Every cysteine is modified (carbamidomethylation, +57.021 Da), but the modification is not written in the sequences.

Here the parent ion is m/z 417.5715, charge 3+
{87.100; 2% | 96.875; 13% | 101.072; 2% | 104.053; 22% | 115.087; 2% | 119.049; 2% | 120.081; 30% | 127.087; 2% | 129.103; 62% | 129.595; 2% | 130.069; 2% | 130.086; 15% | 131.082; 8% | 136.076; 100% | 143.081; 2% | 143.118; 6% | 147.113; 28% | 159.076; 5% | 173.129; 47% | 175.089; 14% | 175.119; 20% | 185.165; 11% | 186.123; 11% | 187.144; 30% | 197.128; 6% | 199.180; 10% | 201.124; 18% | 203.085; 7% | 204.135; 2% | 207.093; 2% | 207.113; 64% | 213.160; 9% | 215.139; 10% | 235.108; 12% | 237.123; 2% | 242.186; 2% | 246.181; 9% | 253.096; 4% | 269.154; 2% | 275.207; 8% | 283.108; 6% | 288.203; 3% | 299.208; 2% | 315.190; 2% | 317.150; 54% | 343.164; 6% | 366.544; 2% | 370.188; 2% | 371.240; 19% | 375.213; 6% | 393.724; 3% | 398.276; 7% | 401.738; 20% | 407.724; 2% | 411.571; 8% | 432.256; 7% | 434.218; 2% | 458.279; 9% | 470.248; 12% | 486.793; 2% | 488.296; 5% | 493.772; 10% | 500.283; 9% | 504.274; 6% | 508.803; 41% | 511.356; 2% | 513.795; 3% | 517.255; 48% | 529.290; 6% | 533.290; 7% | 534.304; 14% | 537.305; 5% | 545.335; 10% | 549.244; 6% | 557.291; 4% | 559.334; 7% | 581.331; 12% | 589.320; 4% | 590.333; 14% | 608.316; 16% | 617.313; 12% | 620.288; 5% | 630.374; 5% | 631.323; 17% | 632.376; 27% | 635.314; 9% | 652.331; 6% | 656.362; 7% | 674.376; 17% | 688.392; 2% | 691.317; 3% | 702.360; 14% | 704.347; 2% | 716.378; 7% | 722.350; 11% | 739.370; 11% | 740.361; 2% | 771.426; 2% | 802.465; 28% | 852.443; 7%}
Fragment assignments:
ion	m/z
y_1-H2O	129.103
y_1-NH3	130.086
imm Y	136.076
y_1	147.113
a_2	207.113
b_2	235.108
y_2	246.181
y_4-H2O	398.276
y_7^2	401.738
precursor-H2O^3	411.571
y_8^2	458.279
y_9^2	508.803
y_5	545.335
y_10-H2O^2	581.331
y_10^2	590.333
y_6-H2O	656.362
y_6	674.376
y_7	802.465
Rank 1: AYTLKEEGIVK, probability 99%
PTMs: none; Elemental formula: C57H95N13O18; Calculated mass: 1249.6918 Da; Precursor error: +0.7 ppm; Share of listed intensity explained: 38%

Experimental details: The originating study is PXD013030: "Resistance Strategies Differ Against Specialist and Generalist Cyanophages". The sample: organism: Synechococcus; treatment: cyanophage infection. The proteins had been digested by trypsin. The peptide ions were fragmented by HCD; the mass spectrometer was Q Exactive.